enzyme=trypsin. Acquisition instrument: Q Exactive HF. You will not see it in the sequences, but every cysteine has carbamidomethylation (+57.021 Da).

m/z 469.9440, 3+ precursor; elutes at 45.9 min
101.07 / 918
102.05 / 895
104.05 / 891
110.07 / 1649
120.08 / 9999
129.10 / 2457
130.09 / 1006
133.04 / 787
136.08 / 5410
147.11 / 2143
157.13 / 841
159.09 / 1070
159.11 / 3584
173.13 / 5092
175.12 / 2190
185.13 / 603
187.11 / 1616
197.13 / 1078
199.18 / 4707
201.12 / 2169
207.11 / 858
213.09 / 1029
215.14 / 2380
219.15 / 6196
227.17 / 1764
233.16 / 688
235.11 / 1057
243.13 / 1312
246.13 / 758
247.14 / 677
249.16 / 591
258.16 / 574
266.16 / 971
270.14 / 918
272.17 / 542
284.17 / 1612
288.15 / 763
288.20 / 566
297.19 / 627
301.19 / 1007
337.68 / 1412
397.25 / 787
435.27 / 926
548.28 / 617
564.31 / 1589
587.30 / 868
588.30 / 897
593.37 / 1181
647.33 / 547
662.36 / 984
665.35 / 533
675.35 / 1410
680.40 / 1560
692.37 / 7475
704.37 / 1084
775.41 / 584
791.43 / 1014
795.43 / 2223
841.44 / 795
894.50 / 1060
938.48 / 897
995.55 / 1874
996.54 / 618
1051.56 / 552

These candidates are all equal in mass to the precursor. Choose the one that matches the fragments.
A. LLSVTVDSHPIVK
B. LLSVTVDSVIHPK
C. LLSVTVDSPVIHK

LLSVTVDSPVIHK, labeled C.

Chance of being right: 99%
What each peak is: 199.18 a2; 129.10 y1-H2O; 795.43 y7; 147.11 y1; 995.55 y9; 227.17 b2; 110.07 imm(H); 284.17 y2; 680.40 y6; 593.37 y5; 894.50 y8; 130.09 y1-NH3; 266.16 y2-H2O; 270.14 int(SVT-H2O); 397.25 y3; 288.15 int(SVT); 297.19 y5^2+